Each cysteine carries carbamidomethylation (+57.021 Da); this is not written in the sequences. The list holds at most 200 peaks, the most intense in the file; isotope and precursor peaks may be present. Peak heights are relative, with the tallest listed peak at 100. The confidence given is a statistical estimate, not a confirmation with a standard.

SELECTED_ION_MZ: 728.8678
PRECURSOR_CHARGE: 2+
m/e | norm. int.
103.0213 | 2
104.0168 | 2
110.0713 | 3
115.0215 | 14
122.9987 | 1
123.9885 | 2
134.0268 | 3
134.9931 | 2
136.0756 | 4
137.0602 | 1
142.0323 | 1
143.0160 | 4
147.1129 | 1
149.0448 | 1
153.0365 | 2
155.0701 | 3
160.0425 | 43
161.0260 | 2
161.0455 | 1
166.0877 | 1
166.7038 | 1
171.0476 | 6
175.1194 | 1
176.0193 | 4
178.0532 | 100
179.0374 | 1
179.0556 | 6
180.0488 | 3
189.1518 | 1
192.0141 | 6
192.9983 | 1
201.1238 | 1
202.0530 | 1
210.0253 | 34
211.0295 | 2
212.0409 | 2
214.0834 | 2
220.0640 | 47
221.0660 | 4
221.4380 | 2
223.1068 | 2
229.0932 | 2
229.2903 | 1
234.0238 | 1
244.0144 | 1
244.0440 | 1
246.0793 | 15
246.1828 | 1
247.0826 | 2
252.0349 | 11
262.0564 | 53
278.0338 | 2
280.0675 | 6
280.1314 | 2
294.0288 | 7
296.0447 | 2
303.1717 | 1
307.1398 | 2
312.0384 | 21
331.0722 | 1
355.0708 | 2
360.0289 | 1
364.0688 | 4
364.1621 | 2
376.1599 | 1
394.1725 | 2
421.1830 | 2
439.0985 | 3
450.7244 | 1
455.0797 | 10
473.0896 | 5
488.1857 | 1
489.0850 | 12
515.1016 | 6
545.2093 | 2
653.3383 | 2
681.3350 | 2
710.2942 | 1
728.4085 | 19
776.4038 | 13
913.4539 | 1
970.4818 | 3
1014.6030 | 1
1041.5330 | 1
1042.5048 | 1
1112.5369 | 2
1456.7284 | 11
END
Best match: GSSLAAGHPFAATGGR
P(correct): 0.90
Alternatives: -
Calculated mass: 1455.7219 Da; Error: -0.6 ppm; Intensity explained: 7%; Bond coverage: 6 of 15; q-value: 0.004; Neutral mass: 1455.721 Da; Residues whose order the peaks leave open: G1-L4, P9-G15
Fragment ions:
110.0713 → imm H
175.1194 → y1
214.0834 → b3-H2O
653.3383 → a8
681.3350 → b8
776.4038 → y8
913.4539 → y9
970.4818 → y10
1041.5330 → y11
1112.5369 → y12
1456.7284 → precursor

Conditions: Protease used: trypsin. Spectra from Orbitrap Fusion. Fragments with a clear isotope pattern were recalculated as singly charged ions.